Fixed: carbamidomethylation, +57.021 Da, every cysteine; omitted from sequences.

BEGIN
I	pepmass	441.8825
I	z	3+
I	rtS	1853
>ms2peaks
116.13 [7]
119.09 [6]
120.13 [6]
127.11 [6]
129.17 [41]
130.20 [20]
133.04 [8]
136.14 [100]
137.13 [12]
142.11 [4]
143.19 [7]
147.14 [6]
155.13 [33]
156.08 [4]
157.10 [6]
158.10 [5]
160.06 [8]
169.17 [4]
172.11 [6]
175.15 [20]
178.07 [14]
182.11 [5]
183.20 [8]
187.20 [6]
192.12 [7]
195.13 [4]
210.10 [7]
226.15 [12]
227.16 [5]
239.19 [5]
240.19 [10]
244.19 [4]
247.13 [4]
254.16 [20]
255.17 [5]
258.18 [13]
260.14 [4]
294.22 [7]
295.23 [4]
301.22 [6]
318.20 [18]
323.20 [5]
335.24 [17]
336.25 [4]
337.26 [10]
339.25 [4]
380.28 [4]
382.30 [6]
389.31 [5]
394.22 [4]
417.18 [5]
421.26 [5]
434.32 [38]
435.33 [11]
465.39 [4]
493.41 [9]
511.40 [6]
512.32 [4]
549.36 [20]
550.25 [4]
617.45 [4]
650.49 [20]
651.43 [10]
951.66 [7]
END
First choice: EKPGVYTDVCR, very strong, 99%
PTMs: only the fixed ones; Molecular formula: C56H90N16O19S; Calculated mass: 1322.6289 Da; Explained intensity: 45%; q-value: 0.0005; Measured neutral mass: 1322.626 Da
Assignments:
| m/z | ion |
|---|---|
| 136.14 | Imm-Y |
| 434.32 | y3 |
| 549.36 | y4 |
| 175.15 | y1 |
| 650.49 | y5 |
| 318.20 | y2-NH3 |
| 335.24 | y2 |
| 258.18 | b2 |
| 435.33 | y3 isotope |
| 240.19 | b2-H2O |
| 651.43 | y5 isotope |
| 337.26 | b3-H2O |
| 493.41 | b5-H2O |
| 511.40 | b5 |
| 550.25 | y4 isotope |

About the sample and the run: The proteins underwent trypsin digestion. Ion dissociation was performed by HCD. Fragment m/z values are accurate only to about 0.5.